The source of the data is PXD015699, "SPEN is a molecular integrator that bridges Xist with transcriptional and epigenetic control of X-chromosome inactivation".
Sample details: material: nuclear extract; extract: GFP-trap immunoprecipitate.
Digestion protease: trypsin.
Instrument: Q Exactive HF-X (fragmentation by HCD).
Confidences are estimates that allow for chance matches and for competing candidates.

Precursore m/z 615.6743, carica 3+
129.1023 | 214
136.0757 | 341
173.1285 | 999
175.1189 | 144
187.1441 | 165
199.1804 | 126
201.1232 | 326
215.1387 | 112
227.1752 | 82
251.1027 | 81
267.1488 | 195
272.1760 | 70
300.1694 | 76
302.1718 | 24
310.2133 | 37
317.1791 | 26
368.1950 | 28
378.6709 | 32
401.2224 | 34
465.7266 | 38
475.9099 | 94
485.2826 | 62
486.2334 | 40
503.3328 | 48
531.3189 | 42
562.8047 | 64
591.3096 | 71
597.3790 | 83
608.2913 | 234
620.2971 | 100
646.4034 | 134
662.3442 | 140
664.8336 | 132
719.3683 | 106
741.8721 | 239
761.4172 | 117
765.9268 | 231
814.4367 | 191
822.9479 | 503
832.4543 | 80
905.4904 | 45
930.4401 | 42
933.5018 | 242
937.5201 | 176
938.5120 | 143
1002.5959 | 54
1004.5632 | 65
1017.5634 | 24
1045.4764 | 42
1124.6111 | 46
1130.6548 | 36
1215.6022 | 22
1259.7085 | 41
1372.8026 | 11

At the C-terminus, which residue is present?
K = lysine.

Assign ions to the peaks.
173.1285: a2, 822.9479: y14++, 201.1232: b2, 765.9268: y13++, 129.1023: y1-H2O, 814.4367: y14-NH3++, 938.5120: b9-H2O, 761.4172: y6, 1002.5959: y8, 503.3328: y4, 1259.7085: y10, 1130.6548: y9, 1372.8026: y11

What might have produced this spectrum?
SLNGTIEQLKEELRSK (prob. 99%)

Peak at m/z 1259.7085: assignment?
What appears at m/z 1259.7085 is y10, namely the last 10 residues (EQLKEELRSK), charge 1+.